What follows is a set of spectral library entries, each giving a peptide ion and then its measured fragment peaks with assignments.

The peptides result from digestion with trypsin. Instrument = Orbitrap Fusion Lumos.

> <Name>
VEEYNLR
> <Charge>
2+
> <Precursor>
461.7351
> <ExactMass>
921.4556
        Mass       Height          Ion
======================================
     101.071            4
     102.055            3        imm E
     110.071           12
     112.086            1    imm R-NH3
     136.076            3        imm Y
     142.123            2
     143.118            2
     158.093            2       y1-NH3
     159.091            3
     167.093            1
     169.133            1
     171.113            1
     175.119           16           y1
     183.113            2
     187.144           98
     195.088            3
     199.180            2
     201.123           16           a2
     215.139           24
     228.135            1
     229.118            8           b2
     237.134            1
     247.108            1
     270.156           17
     271.178            1       y2-NH3
     281.149            1
     286.151            1
     288.202            2           y2
     294.155            3
     298.666           13
     303.177            5
     308.171            6
     346.203            1
     355.208           25
     360.199            1
     379.246            1
     385.216            4       y3-NH3
     389.147            2 internal-EYN-H2O
     402.245           15           y3
     407.155            1 internal-EYN
     407.242            3
     411.751            5
     422.216            1
     426.224            1
     453.269            2
     455.567            1
     494.308            1
     497.786            1
     522.291            2
     535.298            2
     539.305           11
     554.814            1
     565.308           11           y4
     579.302            3
     596.325           58
     613.371            2
     615.285            1
     632.310            7
     676.336            4       y5-H2O
     692.384            5
     694.351           36           y5
     709.409          100
     745.390            6
     766.423            1
     788.337            1
     805.383            5       y6-H2O
     822.493            2
     823.394           27           y6
    1106.643            6
    1195.640            5
    1205.710            2
Estimated probability: 99%